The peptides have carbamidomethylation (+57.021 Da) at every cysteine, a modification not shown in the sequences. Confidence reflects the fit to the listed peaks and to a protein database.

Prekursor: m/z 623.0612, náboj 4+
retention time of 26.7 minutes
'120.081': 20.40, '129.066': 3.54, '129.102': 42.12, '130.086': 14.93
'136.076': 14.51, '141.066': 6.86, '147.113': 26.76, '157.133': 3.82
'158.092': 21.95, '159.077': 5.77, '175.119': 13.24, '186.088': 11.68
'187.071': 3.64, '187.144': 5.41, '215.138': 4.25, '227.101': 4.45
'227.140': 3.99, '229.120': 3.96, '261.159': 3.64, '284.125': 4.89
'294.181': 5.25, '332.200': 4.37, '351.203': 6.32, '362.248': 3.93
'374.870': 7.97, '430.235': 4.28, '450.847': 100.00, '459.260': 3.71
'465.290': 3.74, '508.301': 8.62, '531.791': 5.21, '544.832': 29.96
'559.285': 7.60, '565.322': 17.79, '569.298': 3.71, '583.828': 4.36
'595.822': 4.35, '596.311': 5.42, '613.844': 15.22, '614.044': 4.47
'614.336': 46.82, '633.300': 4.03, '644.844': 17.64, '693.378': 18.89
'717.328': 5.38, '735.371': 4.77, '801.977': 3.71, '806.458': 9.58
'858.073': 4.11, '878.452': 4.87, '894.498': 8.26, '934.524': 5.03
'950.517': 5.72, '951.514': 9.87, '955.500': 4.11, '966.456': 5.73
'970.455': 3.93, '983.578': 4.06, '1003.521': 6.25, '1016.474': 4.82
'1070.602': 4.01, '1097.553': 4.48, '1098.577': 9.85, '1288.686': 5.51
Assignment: NAGEIGEMKDGVPEGAQLQGPVHR (fairly high)
Calculated monoisotopic mass: 2488.2129 Da | Share of listed intensity explained: 23% | Observed mass: 2488.216 Da
Fragment matches: {"158.092": "a_2+", "175.119": "y_1+", "186.088": "b_2+", "284.125": "int(PEG)", "430.235": "y_12+++", "459.260": "y_8-NH3++", "508.301": "y_4+", "531.791": "y_10++", "565.322": "y_5+", "596.311": "y_11++", "644.844": "y_12++", "693.378": "y_6+", "806.458": "y_7+", "934.524": "y_8+", "1288.686": "y_12+"}

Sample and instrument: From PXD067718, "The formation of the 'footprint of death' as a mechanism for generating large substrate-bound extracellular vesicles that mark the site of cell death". The biological material was derived from Homo sapiens. Sample details: strain: A431; treatment: BH3-mimetic cocktail (ABT-737 plus S63845); dose: 2.5 µM ABT-737, 0.5 µM S63845. For digestion, trypsin was used. Acquisition: HCD on Orbitrap Eclipse.